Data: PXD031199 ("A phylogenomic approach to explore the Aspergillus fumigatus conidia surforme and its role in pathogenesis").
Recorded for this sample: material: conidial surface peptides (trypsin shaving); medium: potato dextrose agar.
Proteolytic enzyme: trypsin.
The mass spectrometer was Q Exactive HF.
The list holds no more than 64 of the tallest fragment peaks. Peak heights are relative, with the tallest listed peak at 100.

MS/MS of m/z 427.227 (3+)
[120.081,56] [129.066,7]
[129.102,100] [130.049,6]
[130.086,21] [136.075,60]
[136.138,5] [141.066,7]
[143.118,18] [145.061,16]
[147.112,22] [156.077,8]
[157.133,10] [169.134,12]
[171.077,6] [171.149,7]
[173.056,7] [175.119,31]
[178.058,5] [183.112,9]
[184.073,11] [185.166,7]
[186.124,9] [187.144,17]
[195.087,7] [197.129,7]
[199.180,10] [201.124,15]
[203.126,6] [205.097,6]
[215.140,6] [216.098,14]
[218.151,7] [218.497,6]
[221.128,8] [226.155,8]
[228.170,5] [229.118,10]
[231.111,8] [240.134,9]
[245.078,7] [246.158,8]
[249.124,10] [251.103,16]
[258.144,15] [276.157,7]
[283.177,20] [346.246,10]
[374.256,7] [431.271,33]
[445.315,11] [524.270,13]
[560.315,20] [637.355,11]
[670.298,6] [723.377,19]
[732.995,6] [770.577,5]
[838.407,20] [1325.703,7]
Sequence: GGTIIDYEGKAR [confident]
Mods: none
Chemical formula: C55H90N16O19
Matched intensity: 27%
Bonds covered: 8 of 11
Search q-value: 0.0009
Measured neutral mass: 1278.659 Da
Explained peaks:
[120.081,56](unknown) [129.066,7](unknown)
[129.102,100](unknown) [130.049,6](unknown)
[130.086,21](unknown) [136.075,60](imm(Y))
[136.138,5](unknown) [141.066,7](unknown)
[143.118,18](unknown) [145.061,16](unknown)
[147.112,22](unknown) [156.077,8](unknown)
[157.133,10](unknown) [169.134,12](unknown)
[171.077,6](unknown) [171.149,7](unknown)
[173.056,7](unknown) [175.119,31](y1)
[178.058,5](unknown) [183.112,9](unknown)
[184.073,11](unknown) [185.166,7](unknown)
[186.124,9](unknown) [187.144,17](unknown)
[195.087,7](unknown) [197.129,7](unknown)
[199.180,10](unknown) [201.124,15](unknown)
[203.126,6](unknown) [205.097,6](unknown)
[215.140,6](unknown) [216.098,14](b3)
[218.151,7](unknown) [218.497,6](unknown)
[221.128,8](unknown) [226.155,8](unknown)
[228.170,5](unknown) [229.118,10](unknown)
[231.111,8](unknown) [240.134,9](unknown)
[245.078,7](unknown) [246.158,8](y2)
[249.124,10](unknown) [251.103,16](unknown)
[258.144,15](unknown) [276.157,7](unknown)
[283.177,20](unknown) [346.246,10](unknown)
[374.256,7](y3) [431.271,33](y4)
[445.315,11](unknown) [524.270,13](y9-17(2+))
[560.315,20](y5) [637.355,11](unknown)
[670.298,6](unknown) [723.377,19](y6)
[732.995,6](unknown) [770.577,5](unknown)
[838.407,20](y7) [1325.703,7](unknown)